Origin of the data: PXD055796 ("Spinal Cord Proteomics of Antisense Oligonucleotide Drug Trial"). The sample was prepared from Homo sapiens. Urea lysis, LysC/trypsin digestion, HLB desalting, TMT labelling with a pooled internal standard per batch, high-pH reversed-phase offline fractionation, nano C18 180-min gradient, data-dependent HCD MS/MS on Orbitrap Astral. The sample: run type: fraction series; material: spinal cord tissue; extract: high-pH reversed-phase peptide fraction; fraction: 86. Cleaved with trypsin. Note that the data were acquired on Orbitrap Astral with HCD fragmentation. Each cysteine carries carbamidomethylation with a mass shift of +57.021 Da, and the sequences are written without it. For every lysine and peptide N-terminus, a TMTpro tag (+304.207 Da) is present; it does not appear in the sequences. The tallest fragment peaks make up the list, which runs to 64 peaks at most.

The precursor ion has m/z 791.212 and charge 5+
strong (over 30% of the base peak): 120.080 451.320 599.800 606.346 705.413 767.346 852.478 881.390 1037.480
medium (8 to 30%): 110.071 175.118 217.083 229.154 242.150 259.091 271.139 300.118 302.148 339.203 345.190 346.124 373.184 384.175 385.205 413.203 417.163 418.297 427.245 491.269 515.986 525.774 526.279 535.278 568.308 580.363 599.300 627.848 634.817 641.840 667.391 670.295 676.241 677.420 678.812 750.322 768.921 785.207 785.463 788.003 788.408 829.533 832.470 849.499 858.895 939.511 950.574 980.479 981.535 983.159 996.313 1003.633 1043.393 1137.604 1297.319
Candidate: TEAVFSEEALIQVPSDIPLQSAATLGVNPCTAYR
ID confidence: probable
Elemental formula: C168[13C]7H280N42[15N]2O57S
Backbone bonds with an ion: 9 of 33
From protein: Enoyl-[acyl-carrier-protein] reductase, mitochondrial (MECR, Q9BV79)
Protein positions: 140-173
Species: Homo sapiens
Interpreted peaks:
m/z 120.080: imm F
m/z 175.118: y1+
m/z 271.139: internal GVN
m/z 300.118: internal PSD
m/z 339.203: internal PLQ
m/z 346.124: internal SEE
m/z 384.175: y6++
m/z 413.203: internal PSDI
m/z 417.163: internal SEEA
m/z 568.308: internal PLQSAA
m/z 606.346: b3+
m/z 670.295: y5+
m/z 705.413: b4+
m/z 750.322: y6-NH3+
m/z 767.346: y6+
m/z 852.478: b5+
m/z 881.390: y7+
m/z 939.511: b6+
m/z 1037.480: y9+